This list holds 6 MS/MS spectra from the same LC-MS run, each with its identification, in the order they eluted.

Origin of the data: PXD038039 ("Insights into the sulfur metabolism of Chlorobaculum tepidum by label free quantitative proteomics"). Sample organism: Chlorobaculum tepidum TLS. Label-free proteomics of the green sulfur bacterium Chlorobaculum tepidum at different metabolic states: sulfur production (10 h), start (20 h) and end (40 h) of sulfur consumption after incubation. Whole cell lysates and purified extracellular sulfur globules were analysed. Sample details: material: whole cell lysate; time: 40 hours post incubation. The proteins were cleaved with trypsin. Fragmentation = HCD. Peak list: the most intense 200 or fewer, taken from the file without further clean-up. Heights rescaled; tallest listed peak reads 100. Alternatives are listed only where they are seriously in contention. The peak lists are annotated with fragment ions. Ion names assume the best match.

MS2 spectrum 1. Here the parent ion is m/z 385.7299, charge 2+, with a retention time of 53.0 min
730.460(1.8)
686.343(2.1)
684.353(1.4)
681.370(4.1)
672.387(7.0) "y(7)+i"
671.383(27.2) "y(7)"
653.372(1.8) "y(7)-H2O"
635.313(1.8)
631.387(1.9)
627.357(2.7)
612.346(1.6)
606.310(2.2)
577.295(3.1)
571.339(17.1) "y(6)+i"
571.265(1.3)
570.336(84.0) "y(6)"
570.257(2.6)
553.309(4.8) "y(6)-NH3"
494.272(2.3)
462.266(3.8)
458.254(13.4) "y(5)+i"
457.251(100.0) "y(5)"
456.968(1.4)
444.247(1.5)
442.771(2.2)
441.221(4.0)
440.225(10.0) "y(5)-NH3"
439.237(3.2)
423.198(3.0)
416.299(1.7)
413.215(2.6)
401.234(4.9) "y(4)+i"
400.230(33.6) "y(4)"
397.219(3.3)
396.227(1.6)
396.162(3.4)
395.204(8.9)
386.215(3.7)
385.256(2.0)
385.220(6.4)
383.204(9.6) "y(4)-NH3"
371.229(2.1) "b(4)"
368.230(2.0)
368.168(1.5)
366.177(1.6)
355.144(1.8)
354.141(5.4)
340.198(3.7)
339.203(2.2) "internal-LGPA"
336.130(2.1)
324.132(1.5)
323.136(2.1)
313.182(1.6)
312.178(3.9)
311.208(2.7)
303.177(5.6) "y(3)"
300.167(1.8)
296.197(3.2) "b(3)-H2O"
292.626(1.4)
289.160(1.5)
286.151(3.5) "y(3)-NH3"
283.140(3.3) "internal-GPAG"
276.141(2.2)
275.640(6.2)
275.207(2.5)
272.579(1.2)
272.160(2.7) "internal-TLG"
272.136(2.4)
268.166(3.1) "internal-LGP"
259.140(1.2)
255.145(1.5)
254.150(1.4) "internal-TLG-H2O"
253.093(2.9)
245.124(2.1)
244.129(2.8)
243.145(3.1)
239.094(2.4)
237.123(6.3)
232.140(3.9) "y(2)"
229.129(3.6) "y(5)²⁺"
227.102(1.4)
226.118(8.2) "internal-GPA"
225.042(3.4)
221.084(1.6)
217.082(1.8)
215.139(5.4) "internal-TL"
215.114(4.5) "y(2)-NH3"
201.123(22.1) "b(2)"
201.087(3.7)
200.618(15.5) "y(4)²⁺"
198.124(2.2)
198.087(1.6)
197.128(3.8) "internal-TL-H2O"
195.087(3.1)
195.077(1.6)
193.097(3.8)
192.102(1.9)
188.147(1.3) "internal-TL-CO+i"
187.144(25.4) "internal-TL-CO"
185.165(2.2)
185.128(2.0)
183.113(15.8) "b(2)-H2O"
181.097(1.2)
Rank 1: VTLGPAGR (99%)
Intensity explained: 71%
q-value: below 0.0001
From protein: Chaperonin GroEL (groEL, Q8KF02)
Species: Chlorobaculum tepidum
Neutral mass: 769.445 Da

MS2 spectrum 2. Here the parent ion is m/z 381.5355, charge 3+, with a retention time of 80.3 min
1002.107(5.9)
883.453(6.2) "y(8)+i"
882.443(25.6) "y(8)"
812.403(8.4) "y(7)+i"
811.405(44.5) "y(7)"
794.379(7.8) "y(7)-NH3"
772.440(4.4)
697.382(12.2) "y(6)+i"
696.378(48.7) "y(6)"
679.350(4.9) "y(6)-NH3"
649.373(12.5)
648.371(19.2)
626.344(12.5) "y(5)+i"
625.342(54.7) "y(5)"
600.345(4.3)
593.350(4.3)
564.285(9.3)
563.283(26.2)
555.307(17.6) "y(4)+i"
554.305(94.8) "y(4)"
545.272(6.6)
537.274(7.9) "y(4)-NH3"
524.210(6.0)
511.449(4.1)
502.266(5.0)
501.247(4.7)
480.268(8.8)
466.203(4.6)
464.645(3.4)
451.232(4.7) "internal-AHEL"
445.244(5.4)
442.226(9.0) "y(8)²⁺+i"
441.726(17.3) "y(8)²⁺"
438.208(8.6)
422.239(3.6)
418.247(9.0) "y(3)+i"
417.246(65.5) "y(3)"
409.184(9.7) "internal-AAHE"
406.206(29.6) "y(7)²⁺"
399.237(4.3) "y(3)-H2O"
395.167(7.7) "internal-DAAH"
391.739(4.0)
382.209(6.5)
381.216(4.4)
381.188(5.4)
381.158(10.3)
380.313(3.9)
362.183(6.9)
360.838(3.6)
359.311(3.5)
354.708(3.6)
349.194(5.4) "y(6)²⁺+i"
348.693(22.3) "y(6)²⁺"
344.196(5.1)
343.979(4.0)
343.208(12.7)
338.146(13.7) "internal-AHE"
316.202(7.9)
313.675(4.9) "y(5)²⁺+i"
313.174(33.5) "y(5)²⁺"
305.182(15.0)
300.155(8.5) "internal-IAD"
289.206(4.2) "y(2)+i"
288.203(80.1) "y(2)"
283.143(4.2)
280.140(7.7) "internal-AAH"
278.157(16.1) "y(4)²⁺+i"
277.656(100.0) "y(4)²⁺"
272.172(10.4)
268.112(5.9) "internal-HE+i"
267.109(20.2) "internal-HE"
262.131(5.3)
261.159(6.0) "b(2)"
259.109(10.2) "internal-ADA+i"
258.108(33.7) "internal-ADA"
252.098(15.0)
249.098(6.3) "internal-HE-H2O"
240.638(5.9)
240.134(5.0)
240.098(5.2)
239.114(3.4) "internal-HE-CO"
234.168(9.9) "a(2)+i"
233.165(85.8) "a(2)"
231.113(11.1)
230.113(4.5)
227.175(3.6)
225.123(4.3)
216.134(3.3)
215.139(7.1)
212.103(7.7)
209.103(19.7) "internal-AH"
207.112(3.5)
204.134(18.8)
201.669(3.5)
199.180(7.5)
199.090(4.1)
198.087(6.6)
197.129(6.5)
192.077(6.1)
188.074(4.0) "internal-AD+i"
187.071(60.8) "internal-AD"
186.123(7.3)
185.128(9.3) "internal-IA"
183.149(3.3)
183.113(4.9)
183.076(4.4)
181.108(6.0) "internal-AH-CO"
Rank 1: FIADAAHELR (99%)
Intensity explained: 72%
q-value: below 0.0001
From protein: histidine kinase (CT0195, Q8KFX5)
Species: Chlorobaculum tepidum
Neutral mass: 1141.585 Da

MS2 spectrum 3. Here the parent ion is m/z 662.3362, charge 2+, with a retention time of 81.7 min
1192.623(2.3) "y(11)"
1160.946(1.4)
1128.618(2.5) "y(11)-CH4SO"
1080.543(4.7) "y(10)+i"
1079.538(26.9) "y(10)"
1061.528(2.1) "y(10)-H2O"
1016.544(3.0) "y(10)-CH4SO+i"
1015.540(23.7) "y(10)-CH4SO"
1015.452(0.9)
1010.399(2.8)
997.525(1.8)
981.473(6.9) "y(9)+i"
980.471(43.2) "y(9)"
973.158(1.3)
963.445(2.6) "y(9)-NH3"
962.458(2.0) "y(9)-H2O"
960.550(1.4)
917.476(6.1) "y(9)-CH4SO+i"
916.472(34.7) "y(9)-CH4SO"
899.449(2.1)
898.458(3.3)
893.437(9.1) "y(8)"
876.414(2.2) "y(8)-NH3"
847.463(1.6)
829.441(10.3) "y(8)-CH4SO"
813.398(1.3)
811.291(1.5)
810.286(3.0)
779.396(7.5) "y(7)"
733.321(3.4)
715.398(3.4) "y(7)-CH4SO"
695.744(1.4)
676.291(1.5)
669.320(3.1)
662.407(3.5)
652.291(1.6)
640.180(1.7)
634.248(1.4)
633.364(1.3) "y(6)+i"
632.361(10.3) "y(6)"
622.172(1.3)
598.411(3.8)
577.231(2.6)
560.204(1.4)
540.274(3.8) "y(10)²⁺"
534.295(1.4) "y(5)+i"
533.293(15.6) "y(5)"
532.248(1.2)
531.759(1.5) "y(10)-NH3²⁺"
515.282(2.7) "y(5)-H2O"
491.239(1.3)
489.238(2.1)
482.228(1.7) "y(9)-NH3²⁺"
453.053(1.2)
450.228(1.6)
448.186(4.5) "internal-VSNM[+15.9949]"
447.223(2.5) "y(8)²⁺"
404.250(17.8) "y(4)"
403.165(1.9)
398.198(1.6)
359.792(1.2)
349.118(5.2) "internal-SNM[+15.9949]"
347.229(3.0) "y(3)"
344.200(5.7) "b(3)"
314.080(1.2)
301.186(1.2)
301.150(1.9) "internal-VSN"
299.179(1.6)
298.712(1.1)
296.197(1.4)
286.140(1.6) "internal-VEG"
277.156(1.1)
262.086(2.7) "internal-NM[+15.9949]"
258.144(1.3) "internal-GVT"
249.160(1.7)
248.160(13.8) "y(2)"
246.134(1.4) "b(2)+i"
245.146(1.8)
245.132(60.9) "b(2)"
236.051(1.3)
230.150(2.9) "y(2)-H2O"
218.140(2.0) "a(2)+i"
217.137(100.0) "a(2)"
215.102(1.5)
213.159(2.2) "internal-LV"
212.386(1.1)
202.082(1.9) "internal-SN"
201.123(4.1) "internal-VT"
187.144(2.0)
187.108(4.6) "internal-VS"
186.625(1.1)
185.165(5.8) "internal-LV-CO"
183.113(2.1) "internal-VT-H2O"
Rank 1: MLVSNM[+15.9949]VEGVTK (99%)
Intensity explained: 86%
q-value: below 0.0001
From protein: Large ribosomal subunit protein uL6 (rplF, Q8KAI6)
Species: Chlorobaculum tepidum
Neutral mass: 1322.658 Da

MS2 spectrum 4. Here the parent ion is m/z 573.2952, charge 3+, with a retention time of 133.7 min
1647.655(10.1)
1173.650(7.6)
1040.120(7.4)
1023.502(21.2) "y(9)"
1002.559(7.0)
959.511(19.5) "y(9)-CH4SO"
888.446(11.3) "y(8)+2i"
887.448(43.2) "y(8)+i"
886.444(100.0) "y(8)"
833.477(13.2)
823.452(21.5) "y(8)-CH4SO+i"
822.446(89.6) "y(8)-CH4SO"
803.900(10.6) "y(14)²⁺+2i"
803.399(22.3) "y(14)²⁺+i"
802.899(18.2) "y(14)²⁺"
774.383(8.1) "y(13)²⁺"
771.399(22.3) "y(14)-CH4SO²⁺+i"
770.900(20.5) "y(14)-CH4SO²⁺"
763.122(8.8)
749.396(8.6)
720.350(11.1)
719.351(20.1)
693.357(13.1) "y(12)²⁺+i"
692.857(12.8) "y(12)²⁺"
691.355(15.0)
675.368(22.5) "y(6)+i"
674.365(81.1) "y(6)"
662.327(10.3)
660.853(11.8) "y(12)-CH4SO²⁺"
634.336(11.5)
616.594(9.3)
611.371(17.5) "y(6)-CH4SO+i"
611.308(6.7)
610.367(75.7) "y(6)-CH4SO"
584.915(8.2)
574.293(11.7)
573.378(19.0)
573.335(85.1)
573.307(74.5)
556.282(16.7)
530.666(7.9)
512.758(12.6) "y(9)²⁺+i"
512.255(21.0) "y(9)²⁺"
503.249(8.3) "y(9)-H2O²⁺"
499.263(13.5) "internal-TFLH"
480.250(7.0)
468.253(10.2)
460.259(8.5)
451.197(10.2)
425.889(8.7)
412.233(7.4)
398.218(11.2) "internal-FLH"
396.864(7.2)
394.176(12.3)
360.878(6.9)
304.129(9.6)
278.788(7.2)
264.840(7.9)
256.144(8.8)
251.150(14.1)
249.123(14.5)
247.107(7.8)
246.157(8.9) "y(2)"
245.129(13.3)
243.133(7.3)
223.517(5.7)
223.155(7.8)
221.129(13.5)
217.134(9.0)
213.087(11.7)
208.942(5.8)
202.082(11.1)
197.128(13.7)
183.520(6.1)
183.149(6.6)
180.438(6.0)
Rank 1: LGYTFLHPDPLAM[+15.9949]AR (99%)
Intensity explained: 53%
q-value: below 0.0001
From protein: NAD-dependent epimerase/dehydratase domain-containing protein (CT0189, Q8KFY1)
Species: Chlorobaculum tepidum
Neutral mass: 1716.864 Da

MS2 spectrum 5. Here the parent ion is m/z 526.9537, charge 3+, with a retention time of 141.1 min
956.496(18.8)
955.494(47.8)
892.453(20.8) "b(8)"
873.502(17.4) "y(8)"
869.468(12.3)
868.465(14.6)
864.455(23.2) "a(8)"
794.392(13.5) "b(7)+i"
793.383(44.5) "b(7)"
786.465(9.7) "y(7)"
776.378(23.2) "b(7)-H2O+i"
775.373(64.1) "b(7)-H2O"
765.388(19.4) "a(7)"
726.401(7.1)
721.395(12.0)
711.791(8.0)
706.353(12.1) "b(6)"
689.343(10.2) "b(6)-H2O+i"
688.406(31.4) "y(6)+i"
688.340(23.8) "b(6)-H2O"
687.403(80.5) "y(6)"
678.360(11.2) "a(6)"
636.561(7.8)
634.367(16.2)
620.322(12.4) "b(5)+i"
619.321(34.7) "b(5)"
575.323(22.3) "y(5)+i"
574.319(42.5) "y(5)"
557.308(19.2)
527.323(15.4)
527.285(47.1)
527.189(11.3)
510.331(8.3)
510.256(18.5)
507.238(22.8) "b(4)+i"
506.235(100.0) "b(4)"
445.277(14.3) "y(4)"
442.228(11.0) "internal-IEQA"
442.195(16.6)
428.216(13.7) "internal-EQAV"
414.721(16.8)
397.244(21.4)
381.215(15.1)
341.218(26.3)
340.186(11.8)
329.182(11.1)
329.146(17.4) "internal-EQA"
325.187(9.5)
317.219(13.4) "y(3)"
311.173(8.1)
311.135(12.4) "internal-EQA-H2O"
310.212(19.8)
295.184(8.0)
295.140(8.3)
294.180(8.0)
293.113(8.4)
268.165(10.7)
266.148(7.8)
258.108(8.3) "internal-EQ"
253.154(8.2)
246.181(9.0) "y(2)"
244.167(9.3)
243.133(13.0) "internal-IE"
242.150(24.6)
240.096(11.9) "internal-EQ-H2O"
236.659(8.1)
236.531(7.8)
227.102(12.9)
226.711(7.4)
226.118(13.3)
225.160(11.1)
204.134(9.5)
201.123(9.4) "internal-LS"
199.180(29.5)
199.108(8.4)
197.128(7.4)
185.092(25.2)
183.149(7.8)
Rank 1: RYADLSSVIEQAVK (99%)
Intensity explained: 54%
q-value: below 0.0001
From protein: 3-methyl-2-oxobutanoate hydroxymethyltransferase (panB, Q8KCS2)
Species: Chlorobaculum tepidum
Neutral mass: 1577.839 Da

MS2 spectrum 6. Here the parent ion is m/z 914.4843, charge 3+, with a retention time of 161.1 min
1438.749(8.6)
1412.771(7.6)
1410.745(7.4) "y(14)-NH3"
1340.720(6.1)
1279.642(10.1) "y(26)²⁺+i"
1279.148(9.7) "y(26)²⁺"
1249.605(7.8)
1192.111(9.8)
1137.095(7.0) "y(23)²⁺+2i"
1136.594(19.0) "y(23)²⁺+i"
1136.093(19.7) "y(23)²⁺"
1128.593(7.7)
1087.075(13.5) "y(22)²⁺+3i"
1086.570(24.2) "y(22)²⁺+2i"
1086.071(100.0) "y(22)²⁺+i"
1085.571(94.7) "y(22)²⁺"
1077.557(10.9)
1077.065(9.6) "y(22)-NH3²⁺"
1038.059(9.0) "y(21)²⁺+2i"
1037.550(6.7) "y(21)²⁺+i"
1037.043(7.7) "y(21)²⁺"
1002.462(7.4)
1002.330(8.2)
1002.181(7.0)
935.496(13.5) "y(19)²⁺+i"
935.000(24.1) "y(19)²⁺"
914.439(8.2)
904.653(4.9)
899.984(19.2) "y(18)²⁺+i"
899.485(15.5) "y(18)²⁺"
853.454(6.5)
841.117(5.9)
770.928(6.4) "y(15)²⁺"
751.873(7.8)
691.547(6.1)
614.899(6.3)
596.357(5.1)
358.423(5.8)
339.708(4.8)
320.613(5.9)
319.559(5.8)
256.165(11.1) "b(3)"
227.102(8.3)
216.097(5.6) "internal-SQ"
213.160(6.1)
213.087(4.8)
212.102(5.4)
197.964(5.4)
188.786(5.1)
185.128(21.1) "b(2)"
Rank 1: ALASQTPGFAGAEIANAANEAALLASRR (90%)
Intensity explained: 71%
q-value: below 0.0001
From protein: ATP-dependent zinc metalloprotease FtsH (ftsH-1, Q8KG41)
Species: Chlorobaculum tepidum
Neutral mass: 2740.431 Da